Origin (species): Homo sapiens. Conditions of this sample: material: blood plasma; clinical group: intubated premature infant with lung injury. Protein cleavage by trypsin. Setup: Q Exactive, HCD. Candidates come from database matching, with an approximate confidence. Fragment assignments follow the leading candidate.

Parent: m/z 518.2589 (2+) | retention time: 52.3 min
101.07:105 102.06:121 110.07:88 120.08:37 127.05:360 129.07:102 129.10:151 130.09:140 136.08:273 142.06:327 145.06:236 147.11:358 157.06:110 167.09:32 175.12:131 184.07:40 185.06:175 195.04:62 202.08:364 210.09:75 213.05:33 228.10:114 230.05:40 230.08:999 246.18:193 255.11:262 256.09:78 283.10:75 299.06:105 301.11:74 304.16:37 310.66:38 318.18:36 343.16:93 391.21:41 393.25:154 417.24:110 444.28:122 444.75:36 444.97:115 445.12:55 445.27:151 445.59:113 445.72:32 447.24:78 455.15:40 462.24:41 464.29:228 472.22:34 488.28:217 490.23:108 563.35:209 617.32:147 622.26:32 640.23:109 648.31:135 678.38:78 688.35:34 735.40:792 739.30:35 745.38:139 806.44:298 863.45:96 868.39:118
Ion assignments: 101.07 -> int(GA-CO); 120.08 -> imm. F; 129.07 -> int(GA); 129.10 -> y(1)-H2O; 130.09 -> y(1)-NH3; 145.06 -> a(1); 147.11 -> y(1); 202.08 -> a(2); 230.08 -> b(2); 246.18 -> y(2); 283.10 -> b(3)-H2O; 301.11 -> b(3); 318.18 -> int(VAF); 343.16 -> int(AGDV); 393.25 -> y(3); 455.15 -> b(5)-H2O; 464.29 -> y(4); 563.35 -> y(5); 678.38 -> y(6); 735.40 -> y(7); 806.44 -> y(8); 863.45 -> y(9)
Peptide call: [Carbamidomethyl]-DGAGDVAFVK (65%); alternatively D[Carbamidomethyl]GAGDVAFVK (20%)
Protein match: Serotransferrin (TF, P02787) | Organism: Homo sapiens